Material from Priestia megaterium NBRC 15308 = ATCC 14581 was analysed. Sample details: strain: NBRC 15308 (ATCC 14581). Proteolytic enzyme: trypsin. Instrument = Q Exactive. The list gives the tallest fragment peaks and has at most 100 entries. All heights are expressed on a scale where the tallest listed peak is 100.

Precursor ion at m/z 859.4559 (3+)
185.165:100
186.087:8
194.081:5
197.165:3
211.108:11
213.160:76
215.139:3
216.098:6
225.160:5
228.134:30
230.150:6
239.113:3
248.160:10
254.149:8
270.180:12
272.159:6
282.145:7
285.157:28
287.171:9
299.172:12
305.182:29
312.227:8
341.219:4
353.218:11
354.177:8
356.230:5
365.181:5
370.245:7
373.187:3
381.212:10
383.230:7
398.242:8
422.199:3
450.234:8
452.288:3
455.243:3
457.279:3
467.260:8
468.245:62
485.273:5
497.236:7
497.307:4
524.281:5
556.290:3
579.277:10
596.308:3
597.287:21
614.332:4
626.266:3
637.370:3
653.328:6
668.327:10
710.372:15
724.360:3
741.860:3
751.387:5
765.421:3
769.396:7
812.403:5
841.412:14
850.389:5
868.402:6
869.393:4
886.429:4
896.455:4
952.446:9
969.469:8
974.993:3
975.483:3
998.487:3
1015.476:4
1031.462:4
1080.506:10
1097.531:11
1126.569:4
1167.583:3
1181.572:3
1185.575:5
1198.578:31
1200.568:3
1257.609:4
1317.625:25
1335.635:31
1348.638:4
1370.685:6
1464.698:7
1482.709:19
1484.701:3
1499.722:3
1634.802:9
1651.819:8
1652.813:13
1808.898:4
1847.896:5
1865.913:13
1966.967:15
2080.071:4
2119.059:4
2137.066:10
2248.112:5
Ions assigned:
185.17,a2
186.09,QG internal
213.16,b2
215.14,IT internal
216.10,TGG internal
228.13,VQ internal
230.15,y2-H2O
239.11,HT internal
248.16,y2
254.15,GIT-H2O internal
270.18,VGL internal
272.16,GIT internal
285.16,VQG internal
287.17,y3-H2O
299.17,QGI internal
305.18,y3
312.23,b3
341.22,IVQ internal
373.19,QML internal
398.24,IVQG internal
450.23,y4-H2O
455.24,GLFH internal
468.25,y4
497.31,b5
579.28,y5-H2O
597.29,y5
668.33,y11++
710.37,y6
741.86,y12++
841.41,y7
952.45,y8-NH3
969.47,y8
975.48,y18-NH3++
1080.51,y9-NH3
1097.53,y9
1198.58,y10
1317.63,y11-H2O
1335.64,y11
1464.70,y12-H2O
1482.71,y12
1634.80,y14-H2O
1652.81,y14
1808.90,y16
1847.90,y17-H2O
1865.91,y17
1966.97,y18
2119.06,y20-H2O
2137.07,y20
2248.11,y21-NH3
Best hit: VIVQGITGGVGLFHTQQMLEYGTK
Confidence: 0.99
Next best: none
Modified residues: none | Formula: C116H186N30O34S | Monoisotopic mass: 2575.3468 Da | Precursor mass error: -0.4 ppm | Intensity explained: 75% | Taxon: Priestia megaterium | Measured neutral mass: 2575.346 Da | Order not shown by the fragments: V1-I2, G9-V10, G11-L12, T23-K24